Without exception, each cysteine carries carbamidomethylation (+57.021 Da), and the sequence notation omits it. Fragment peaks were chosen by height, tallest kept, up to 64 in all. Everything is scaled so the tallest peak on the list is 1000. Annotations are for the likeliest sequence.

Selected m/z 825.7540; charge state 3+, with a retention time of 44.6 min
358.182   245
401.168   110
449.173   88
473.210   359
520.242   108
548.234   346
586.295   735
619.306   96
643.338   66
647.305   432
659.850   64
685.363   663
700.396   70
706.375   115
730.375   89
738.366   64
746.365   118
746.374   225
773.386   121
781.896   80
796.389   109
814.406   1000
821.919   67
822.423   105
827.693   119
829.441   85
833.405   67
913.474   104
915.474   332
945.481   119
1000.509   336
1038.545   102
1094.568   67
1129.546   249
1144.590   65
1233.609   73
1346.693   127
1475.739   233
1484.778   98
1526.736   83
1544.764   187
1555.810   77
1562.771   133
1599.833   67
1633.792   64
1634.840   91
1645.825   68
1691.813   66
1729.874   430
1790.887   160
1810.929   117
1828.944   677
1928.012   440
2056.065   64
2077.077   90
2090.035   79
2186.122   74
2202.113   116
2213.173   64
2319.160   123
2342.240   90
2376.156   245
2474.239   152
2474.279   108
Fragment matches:
y4+ 358.182
y5+ +D 473.210
y6+ +I 586.295
y7+ +V 685.363
y8+ +E 814.406
y9+ +V 913.474
y10+ +S 1000.509
y11+ +E 1129.546
y14+ +KNI 1484.778
y15+ +A 1555.810
y16++ +S 821.919
y17+ +S 1729.874
y18+ +V 1828.944
y19+ +V 1928.012
y22+ +DEF 2319.160
y23+ +G 2376.156
b4+ 401.168
b5+ +F 548.234
b6+ +V 647.305
b7+ +V 746.374
b8+ +S 833.405
b12+ 1233.609
b13+ +I 1346.693
b14+ +E 1475.739
b14++ 738.366
b15+ +S 1562.771
b15++ 781.896
b17+ +VE 1790.887
b18++ +V 945.481
y8-H2O+ 796.389
y18-H2O+ 1810.929
y21-H2O+ 2186.122
b15-H2O+ 1544.764
b16-H2O++ 822.423
a5+ 520.242
a6+ 619.306
Best candidate: VGDEFVVSSAKNIESVEVIDGS[Dehydrated]GR
ID confidence: moderate
Runners-up: n/a

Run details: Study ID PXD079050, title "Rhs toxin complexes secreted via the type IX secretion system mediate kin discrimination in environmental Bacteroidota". Material from Chryseobacterium nematophagum was analysed. Sample details: material: culture supernatant (secreted proteins); genotype: wild type; time: overnight culture; extract: TCA precipitation. Digest: trypsin. Acquisition was done on timsTOF HT.